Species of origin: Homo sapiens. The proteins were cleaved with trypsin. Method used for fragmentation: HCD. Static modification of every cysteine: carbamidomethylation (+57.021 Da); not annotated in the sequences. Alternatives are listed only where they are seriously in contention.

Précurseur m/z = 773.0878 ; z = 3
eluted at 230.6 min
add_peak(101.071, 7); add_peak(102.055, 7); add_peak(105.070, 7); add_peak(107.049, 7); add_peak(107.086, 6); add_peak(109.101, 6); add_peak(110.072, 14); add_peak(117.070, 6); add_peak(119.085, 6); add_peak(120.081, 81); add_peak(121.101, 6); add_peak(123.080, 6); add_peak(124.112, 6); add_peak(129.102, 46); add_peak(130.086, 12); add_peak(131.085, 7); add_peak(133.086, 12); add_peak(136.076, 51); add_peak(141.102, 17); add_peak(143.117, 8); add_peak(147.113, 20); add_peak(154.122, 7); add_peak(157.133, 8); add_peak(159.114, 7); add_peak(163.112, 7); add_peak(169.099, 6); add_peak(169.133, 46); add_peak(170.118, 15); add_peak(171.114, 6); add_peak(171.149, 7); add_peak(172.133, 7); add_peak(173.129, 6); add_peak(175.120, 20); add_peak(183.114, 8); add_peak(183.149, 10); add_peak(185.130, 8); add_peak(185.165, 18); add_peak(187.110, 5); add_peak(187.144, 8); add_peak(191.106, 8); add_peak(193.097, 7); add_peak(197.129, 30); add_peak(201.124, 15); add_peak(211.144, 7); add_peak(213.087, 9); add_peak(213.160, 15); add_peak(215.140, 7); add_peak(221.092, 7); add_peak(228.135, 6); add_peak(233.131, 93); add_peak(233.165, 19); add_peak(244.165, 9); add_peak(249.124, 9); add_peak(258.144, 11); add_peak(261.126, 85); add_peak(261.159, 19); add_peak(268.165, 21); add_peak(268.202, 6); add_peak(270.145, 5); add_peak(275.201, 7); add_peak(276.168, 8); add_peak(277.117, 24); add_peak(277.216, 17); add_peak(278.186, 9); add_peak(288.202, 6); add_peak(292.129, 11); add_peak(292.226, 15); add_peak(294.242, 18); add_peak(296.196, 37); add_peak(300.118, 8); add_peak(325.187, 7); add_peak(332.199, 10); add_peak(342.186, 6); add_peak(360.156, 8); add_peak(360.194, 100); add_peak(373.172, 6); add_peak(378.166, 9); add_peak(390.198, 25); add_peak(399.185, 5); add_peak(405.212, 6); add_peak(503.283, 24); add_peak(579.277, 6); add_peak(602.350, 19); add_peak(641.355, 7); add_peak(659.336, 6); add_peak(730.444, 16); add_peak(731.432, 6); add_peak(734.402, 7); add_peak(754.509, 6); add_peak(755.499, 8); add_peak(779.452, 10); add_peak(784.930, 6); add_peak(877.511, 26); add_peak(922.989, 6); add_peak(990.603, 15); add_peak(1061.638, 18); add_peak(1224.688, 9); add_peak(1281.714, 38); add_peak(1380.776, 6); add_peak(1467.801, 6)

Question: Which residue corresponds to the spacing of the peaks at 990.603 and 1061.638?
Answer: A residue mass of 71.037, that of alanine (A), matches the observed gap of 71.035.

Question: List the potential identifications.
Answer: M(+15.99)LVLFETSVGYAIFKVLNEK (99%)

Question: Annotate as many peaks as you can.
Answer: {"102.055": "immonium E", "120.081": "immonium F", "129.102": "y(1)-18", "130.086": "y(1)-17", "136.076": "immonium Y", "147.113": "y(1)", "157.133": "internal-AI-28", "185.130": "internal-AI", "185.165": "internal-LV-28", "193.097": "internal-GY-28", "197.129": "b(2)-64", "213.160": "internal-LV", "221.092": "internal-GY", "228.135": "internal-LN", "233.131": "a(2)", "233.165": "internal-LF-28", "249.124": "internal-FE-28", "258.144": "y(2)-18", "261.126": "b(2)", "261.159": "internal-LF", "276.168": "internal-FK", "277.117": "internal-FE", "292.129": "internal-GYA", "296.196": "b(3)-64", "332.199": "a(3)", "342.186": "b(3)-18", "360.156": "internal-FET-18", "360.194": "b(3)", "373.172": "y(3)-17", "378.166": "internal-FET", "390.198": "y(3)", "405.212": "internal-GYAI", "503.283": "y(4)", "602.350": "y(5)", "641.355": "y(11)^2", "730.444": "y(6)", "734.402": "y(13)^2", "784.930": "y(14)^2", "877.511": "y(7)", "922.989": "y(16)^2", "990.603": "y(8)", "1061.638": "y(9)", "1224.688": "y(10)", "1281.714": "y(11)", "1380.776": "y(12)", "1467.801": "y(13)"}